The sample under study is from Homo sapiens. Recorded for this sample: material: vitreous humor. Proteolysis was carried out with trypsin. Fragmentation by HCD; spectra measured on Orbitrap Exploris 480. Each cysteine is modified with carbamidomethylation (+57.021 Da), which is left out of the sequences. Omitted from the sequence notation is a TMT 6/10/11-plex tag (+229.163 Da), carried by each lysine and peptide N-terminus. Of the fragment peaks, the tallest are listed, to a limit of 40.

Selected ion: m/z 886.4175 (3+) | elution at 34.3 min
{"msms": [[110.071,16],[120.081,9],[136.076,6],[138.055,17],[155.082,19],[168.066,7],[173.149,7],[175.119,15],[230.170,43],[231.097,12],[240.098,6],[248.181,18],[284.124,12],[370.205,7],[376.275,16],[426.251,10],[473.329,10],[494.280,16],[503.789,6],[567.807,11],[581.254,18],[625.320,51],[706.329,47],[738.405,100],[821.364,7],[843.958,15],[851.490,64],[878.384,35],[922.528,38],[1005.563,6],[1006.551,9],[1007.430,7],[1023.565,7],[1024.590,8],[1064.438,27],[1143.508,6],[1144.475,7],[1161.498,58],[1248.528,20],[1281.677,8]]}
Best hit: TYMLLATEEQSPGEGDGNCVTR
Probability: 99%
Other possibilities: none in contention
Chemical formula: C107[13C]4H178N29[15N]O41S2 | Calculated mass: 2656.2312 Da | Error: -0.2 ppm | Source protein: Ceruloplasmin (CP, P00450) | Position in protein: 156-177 | Species: Homo sapiens | Measured neutral mass: 2656.231 Da | Specificity: one end was not made by the enzyme
Fragment annotation: 175.119 y1, 706.329 y6, 821.364 y7, 878.384 y8, 1007.430 y9, 1064.438 y10, 1161.498 y11, 581.254 y11++, 1248.528 y12, 494.280 b2, 625.320 b3, 738.405 b4, 851.490 b5, 922.528 b6, 1023.565 b7, 1281.677 b9, 1143.508 y11-H2O, 1144.475 y11-NH3, 1005.563 b7-H2O, 155.082 int. PG, 231.097 int. TE, 284.124 int. PGE, 136.076 imm. Y, 230.170 whole tag